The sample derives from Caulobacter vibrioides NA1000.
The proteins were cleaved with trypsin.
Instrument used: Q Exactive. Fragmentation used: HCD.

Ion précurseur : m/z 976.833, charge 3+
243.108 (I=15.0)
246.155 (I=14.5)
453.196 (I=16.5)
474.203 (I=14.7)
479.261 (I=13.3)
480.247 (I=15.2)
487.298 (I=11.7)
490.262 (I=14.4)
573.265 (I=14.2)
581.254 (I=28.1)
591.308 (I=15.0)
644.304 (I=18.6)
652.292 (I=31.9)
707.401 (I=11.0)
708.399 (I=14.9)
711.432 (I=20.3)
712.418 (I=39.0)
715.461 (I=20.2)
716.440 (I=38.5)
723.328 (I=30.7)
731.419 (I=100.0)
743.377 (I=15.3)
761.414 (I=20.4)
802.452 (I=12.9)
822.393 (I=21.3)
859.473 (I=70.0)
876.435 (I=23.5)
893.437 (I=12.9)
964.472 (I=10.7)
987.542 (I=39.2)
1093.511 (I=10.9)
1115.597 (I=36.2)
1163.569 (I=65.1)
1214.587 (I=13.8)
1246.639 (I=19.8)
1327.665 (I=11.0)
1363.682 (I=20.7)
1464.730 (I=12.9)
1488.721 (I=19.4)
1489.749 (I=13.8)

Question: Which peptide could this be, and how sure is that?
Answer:
1. VGGMEVAVNGATQLINQMQQGAPFAAVAR - 99%

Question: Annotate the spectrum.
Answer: 246.155 y2 | 487.298 y5 | 731.419 y7 | 802.452 y8 | 859.473 y9 | 987.542 y10 | 1115.597 y11 | 1246.639 y12 | 1488.721 y14 | 474.203 b5 | 573.265 b6 | 644.304 b7 | 743.377 b8 | 1214.587 b13 | 1327.665 b14 | 243.108 int. NQ

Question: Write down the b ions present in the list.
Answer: b5, b6, b7, b8, b13 and b14.